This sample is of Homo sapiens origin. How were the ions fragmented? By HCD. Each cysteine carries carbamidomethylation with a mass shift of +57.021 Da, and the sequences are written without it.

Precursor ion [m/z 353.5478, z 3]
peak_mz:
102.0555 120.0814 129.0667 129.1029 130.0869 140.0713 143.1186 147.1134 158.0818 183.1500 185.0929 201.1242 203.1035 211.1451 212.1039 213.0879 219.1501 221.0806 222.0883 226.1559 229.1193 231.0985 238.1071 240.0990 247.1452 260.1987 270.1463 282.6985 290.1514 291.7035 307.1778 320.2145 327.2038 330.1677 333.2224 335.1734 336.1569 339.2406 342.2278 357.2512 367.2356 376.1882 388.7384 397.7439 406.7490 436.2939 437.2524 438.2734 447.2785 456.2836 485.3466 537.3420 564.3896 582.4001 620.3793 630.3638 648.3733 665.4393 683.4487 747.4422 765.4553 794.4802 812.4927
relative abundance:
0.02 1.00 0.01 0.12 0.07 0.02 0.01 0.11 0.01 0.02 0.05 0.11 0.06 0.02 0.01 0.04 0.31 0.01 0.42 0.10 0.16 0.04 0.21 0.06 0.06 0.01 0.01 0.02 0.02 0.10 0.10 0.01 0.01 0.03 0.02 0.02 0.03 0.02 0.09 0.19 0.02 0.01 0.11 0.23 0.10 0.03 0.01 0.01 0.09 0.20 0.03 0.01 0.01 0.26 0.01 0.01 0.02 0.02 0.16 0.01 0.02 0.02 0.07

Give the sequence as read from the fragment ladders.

A neutral mass of 1057.622 Da follows from the precursor at m/z 353.5478 with charge 3+.

With water plus a proton (19.018) as the starting point, the y ladder from the C-terminus reads:
y1 147.1134: +128.0956 = K
y2 260.1987: +113.0853 = L/I
y3 357.2512: +97.0525 = P
y4 485.3466: +128.0954 = K
y5 582.4001: +97.0535 = P
y6 683.4487: +101.0486 = T
y7 812.4927: +129.0440 = E
From: last y ion; to: whole peptide (MH+); difference: 246.14 = perhaps F + V (order unknown)

The b ladder begins at 1.007 (a proton) and is read from the N-terminus:
b2 247.1452: +246.1379 = perhaps F + V (order unknown)
b3 376.1882: +129.0430 = E

The steps fix {246.1379}ETPKPLK, where a mass stands for residues that they leave open. Each L may be isoleucine.

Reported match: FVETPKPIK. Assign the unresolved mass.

The gap of 246.1379 is FV, calculated 246.137.
The peptide's calculated mass is 1057.617 Da.

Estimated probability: 0.99
Peak annotations:
immonium E	102.0555
immonium F	120.0814
y1-H2O	129.1029
y1-NH3	130.0869
y1	147.1134
internal-PI-CO	183.1500
internal-VE-CO	201.1242
internal-ET-CO	203.1035
internal-PI	211.1451
internal-ET-H2O	213.0879
a2	219.1501
internal-PK	226.1559
internal-VE	229.1193
internal-ET	231.0985
b2	247.1452
y2	260.1987
y5(2+)	291.7035
internal-TPK	327.2038
internal-VET	330.1677
y6-H2O(2+)	333.2224
y3-H2O	339.2406
y6(2+)	342.2278
y3	357.2512
b3	376.1882
y7-H2O(2+)	397.7439
y7(2+)	406.7490
internal-PKPI	436.2939
y8-H2O(2+)	447.2785
y8(2+)	456.2836
y4	485.3466
y5	582.4001
y6-H2O	665.4393
y6	683.4487
y7-H2O	794.4802
y7	812.4927